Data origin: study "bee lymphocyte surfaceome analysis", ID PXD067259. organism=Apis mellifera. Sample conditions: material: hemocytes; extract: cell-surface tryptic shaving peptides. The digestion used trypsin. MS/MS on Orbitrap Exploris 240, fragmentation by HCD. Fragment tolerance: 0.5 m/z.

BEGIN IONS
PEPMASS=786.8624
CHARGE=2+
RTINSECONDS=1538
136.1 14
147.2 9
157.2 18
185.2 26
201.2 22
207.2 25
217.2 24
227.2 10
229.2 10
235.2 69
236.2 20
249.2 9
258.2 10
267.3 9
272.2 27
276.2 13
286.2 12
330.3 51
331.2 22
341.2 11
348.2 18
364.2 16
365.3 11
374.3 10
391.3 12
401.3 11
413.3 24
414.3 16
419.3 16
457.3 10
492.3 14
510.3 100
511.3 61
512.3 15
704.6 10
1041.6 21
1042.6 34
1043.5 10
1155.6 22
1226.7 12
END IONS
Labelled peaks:
- y(1), 147.2
- a(2), 207.2
- b(2)-18, 217.2
- b(2), 235.2
- y(2)-18, 258.2
- y(2), 276.2
- b(3)-18, 330.3
- b(3), 348.2
- a(4), 391.3
- b(4)-18, 401.3
- y(3), 413.3
- b(4), 419.3
- y(4)-18, 492.3
- y(4), 510.3
- y(13)-18^2 or b(7), 704.6
- y(9), 1041.6
Plausible peptides:
1. FSLALGDDEDPHEK: 99%
Formula: C68H101N17O26
Error: -0.1 ppm
Matched intensity: 50%
Cleavages seen: 8 of 13
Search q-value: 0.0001
Source protein: Plasminogen activator inhibitor 1 RNA-binding protein isoform X1 (409410, A0A7M7R632)
Protein positions: 13-26
Precursor neutral mass: 1571.710 Da
Order taken from the database: F1-S2, G6-D10